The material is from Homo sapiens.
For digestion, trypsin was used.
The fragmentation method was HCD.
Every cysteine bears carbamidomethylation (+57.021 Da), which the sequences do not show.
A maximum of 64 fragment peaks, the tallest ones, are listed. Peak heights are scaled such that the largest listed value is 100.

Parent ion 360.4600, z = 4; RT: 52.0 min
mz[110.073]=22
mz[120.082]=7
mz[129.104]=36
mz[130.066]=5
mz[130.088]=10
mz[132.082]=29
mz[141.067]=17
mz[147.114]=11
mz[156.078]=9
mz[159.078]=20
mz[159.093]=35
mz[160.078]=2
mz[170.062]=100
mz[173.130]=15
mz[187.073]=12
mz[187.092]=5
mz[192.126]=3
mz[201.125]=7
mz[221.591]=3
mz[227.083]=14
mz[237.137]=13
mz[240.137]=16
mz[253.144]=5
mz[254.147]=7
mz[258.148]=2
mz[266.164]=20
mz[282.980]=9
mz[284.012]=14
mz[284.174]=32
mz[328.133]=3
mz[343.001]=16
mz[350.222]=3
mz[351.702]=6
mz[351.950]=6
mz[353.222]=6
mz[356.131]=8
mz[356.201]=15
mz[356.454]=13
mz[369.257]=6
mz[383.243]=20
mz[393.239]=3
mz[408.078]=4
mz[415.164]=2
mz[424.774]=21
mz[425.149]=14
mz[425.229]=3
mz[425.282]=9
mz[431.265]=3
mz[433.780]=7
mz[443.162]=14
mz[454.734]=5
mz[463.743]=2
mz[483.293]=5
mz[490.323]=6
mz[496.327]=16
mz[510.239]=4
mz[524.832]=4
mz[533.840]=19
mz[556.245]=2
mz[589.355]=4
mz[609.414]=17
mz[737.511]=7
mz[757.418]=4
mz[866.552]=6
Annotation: y1 +K at 147.114, y2 +H at 284.174, y3 +V at 383.243, y3++ at 192.126, y4 +L at 496.327, y5 +L at 609.414, y6 +K at 737.511, y6++ at 369.257, y7 +E at 866.552, y7++ at 433.780, y8++ +L at 490.323, y9++ +S at 533.840, y1-H2O at 129.104, y1-NH3 at 130.088, y2-H2O at 266.164, y7-H2O++ at 424.774, y9-H2O++ at 524.832, y10-H2O++ at 589.355, b8-NH3++ at 463.743, prec-NH3++++ at 356.201, internal LVH at 350.222, imm H at 110.073, imm W at 159.093, prec-NH3++++ 13C at 356.454
Assignment: WGESLEKLLVHK [confident, 99%]
Modifications: none; Molecular formula: C67H107N17O18; Precursor error: +8.9 ppm; Explained intensity: 44%; From protein: Regulator of G-protein signaling 3 (RGS3, P49796); Protein positions: 1070-1081; Precursor neutral mass: 1437.811 Da